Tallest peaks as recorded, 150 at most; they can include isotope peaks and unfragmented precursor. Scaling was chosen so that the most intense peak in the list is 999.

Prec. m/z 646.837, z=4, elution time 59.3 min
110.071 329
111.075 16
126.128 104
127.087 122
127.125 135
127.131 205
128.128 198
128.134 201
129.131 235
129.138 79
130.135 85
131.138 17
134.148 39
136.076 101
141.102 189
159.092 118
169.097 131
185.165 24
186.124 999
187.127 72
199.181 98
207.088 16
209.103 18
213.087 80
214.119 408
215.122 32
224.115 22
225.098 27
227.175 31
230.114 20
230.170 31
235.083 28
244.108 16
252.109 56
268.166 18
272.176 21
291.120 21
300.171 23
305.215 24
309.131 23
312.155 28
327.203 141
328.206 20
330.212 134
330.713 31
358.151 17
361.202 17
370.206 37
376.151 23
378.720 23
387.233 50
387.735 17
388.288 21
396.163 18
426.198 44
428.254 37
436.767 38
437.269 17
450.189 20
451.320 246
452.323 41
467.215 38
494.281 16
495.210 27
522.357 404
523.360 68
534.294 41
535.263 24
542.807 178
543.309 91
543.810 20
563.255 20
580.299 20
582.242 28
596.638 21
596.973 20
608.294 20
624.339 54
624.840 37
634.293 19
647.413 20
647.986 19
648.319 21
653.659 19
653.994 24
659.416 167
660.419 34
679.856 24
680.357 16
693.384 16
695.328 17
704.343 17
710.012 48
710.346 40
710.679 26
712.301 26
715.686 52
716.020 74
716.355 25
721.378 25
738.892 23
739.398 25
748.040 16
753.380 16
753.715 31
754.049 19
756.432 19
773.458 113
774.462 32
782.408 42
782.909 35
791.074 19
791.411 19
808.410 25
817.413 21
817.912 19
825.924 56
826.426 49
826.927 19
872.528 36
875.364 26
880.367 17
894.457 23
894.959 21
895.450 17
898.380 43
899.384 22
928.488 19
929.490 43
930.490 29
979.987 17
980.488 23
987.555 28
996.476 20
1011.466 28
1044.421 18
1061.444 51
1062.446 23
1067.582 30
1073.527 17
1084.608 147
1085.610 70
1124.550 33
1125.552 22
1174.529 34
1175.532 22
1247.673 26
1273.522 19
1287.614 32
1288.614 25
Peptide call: NVIIWGNHSSTQYPDVNHAK(tmtpro) (secure, 99%)
Modified residues: a TMTpro tag on K20; Matched intensity: 81%; Backbone bonds with an ion: 16 of 19; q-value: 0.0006; Protein: Malate dehydrogenase, cytoplasmic (Mdh1, P14152); Protein positions: 180-199; Neutral mass: 2583.319 Da
Ions assigned: 110.07 = imm(H) | 111.08 = imm(H) isotope | 126.13 = tag reporter | 127.13 = tag reporter | 127.13 = tag reporter | 128.13 = tag reporter | 128.13 = tag reporter | 129.13 = tag reporter | 129.14 = tag reporter | 130.14 = tag reporter | 131.14 = tag reporter | 134.15 = tag reporter | 136.08 = imm(Y) | 159.09 = imm(W) | 186.12 = a2+ | 187.13 = a2+ isotope | 199.18 = internal-II-CO | 207.09 = internal-HS-H2O | 209.10 = internal-HA | 213.09 = internal-PD | 214.12 = b2+ | 215.12 = b2+ isotope | 224.12 = internal-NH-CO | 225.10 = internal-HS | 227.18 = internal-II | 230.11 = internal-TQ | 244.11 = internal-WG | 252.11 = internal-NH | 272.18 = internal-IW-CO | 300.17 = internal-IW | 305.22 = tag ion | 309.13 = internal-GNH | 312.16 = internal-PDV | 327.20 = b3+ | 328.21 = b3+ isotope | 330.21 = y3++ | 330.71 = y3++ isotope | 358.15 = internal-WGN | 376.15 = internal-YPD | 378.72 = y4-NH3++ | 387.23 = y4++ | 387.74 = y4++ isotope | 396.16 = internal-GNHS | 426.20 = internal-PDVN | 428.25 = y5-NH3++ | 436.77 = y5++ | 437.27 = y5++ isotope | 451.32 = y1+ | 452.32 = y1+ isotope | 494.28 = y6++ | 495.21 = internal-WGNH | 522.36 = y2+ | 523.36 = y2+ isotope | 534.29 = y7-NH3++ | 542.81 = y7++ | 543.31 = y7++ isotope | 543.81 = y7++ 2nd isotope | 563.26 = internal-PDVNH | 596.64 = y13+++ | 596.97 = y13+++ isotope | 624.34 = y8++ | 624.84 = y8++ isotope | 634.29 = internal-PDVNHA | 653.66 = y15+++ | 653.99 = y15+++ isotope | 659.42 = y3+ | 660.42 = y3+ isotope | 679.86 = y9-NH3++ | 680.36 = y9-NH3++ isotope | 715.69 = y16+++ | 716.02 = y16+++ isotope | 716.36 = y16+++ 2nd isotope | 738.89 = y10++ | 739.40 = y10++ isotope | 753.38 = y17+++ | 753.72 = y17+++ isotope | 754.05 = y17+++ 2nd isotope | 756.43 = y4-NH3+ | 773.46 = y4+ | 774.46 = y4+ isotope | 782.41 = y11++ | 782.91 = y11++ isotope | 791.07 = y18+++ | 791.41 = y18+++ isotope | 817.41 = y12-NH3++ | 817.91 = y12-NH3++ isotope | 825.92 = y12++ | 826.43 = y12++ isotope | 826.93 = y12++ 2nd isotope | 872.53 = y5+ | 894.46 = y13++ | 894.96 = y13++ isotope | 979.99 = y15++ | 980.49 = y15++ isotope | 987.56 = y6+ | 1067.58 = y7-NH3+ | 1084.61 = y7+ | 1085.61 = y7+ isotope | 1247.67 = y8+

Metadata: The study covers Acyrthosiphon pisum and Mus musculus. The study introduces SDC-ACE, an enrichment method for S-palmitoylated peptides based on their co-precipitation with sodium deoxycholate under acidic conditions. It is applied to mouse brain, to six mouse tissues compared by TMTpro labelling, and to brains of diabetic db/db mice versus wild type. Recorded for this sample: material: tissue membrane protein fraction (pooled TMT mix of six tissues); tmt channels: kidney, heart, brain, liver, brown adipose tissue, white adipose tissue (2 replicates each), tissue mixture; extract: SDC-ACE enriched de-palmitoylated peptides; method: TMTpro labelling, high pH RP fractionation, Orbitrap Exploris 480, HCD; fraction: high pH fraction 04. enzyme=trypsin. These are HCD spectra.